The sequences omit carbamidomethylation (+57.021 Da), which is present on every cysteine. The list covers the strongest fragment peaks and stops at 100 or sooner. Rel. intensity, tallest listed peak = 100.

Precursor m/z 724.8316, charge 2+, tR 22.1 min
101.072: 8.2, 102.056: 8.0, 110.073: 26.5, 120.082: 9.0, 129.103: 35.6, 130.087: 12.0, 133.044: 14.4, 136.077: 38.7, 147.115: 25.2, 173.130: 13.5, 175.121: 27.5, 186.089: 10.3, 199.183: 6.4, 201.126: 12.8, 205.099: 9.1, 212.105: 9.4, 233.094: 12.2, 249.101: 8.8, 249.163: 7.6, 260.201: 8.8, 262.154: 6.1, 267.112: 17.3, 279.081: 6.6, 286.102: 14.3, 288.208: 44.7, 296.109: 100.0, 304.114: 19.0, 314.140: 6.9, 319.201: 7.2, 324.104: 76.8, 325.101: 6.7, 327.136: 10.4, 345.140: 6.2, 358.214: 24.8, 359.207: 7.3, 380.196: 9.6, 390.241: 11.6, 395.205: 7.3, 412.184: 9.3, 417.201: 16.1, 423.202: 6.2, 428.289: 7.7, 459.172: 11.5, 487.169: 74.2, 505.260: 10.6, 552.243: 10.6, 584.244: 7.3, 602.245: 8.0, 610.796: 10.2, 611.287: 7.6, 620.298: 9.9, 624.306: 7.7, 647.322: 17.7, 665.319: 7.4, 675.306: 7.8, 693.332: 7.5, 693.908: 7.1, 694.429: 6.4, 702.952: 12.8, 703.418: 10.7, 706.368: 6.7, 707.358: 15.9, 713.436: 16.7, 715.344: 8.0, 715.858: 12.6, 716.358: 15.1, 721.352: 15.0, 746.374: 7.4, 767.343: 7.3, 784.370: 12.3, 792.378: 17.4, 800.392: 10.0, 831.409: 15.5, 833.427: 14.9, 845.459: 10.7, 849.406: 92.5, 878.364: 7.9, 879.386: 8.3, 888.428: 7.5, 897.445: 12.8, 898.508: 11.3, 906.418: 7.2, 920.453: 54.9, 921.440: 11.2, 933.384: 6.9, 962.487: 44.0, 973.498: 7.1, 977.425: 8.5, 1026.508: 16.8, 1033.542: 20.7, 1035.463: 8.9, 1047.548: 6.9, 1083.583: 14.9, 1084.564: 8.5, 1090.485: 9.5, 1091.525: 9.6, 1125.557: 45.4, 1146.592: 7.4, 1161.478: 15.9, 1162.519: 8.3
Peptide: CYYIGATDDAATK
Reliability: confident
Formula: C62H93N15O23S; Mass error: +13.6 ppm; Explained intensity: 41%; Bond coverage: 10 of 12; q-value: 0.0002; Organism: Homo sapiens; Observed mass: 1447.649 Da; Cleavage: one end was not made by the enzyme
Fragment assignments: 129.103: y1-H2O, 130.087: y1-NH3, 133.044: a1, 136.077: immonium Y, 147.115: y1, 296.109: a2, 319.201: y3, 324.104: b2, 390.241: y4, 459.172: a3, 487.169: b3, 505.260: y5, 620.298: y6, 721.352: y7, 792.378: y8, 831.409: y9-H2O, 849.406: y9, 962.487: y10, 1125.557: y11

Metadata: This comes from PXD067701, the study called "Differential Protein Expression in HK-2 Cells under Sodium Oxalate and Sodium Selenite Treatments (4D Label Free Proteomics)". Source organism: Homo sapiens. Sample conditions: strain: HK-2; material: cells. Digestion of the proteins employed trypsin. Tandem mass spectra were obtained on Q Exactive by means of HCD fragmentation.